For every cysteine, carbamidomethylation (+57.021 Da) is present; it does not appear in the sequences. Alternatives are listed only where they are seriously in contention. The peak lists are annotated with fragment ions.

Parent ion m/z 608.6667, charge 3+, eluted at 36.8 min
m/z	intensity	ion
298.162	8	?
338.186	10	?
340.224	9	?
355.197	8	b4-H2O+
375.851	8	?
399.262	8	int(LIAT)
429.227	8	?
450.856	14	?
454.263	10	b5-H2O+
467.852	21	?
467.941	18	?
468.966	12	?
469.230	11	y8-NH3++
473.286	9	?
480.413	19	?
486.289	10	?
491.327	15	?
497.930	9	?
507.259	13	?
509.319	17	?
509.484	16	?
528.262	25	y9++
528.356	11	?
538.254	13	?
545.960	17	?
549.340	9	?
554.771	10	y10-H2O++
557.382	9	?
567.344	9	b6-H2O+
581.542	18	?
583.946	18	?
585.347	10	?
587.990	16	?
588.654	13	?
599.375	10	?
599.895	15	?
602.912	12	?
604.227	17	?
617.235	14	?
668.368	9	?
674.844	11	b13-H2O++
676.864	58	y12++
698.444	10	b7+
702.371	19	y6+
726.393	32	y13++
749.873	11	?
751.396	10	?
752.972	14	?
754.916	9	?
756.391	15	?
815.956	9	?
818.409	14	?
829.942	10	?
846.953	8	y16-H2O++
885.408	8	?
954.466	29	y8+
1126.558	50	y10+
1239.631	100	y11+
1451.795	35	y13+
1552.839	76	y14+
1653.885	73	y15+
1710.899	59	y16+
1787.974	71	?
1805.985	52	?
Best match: LGTTVLIATHDEDLVAR [almost certain]
Elemental formula: C79H134N22O27
Error: -0.3 ppm
Explained intensity: 50%
Protein: Cell division ATP-binding protein FtsE (ftsE, A0A0H3CBQ9)
Location: 199-215
Protein's organism: Caulobacter vibrioides

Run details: Sample species: Caulobacter vibrioides NA1000. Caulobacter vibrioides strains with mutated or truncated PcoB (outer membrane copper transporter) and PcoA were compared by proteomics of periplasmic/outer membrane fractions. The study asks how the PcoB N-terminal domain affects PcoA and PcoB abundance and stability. The proteins were cleaved with trypsin. Recorded on timsTOF Pro.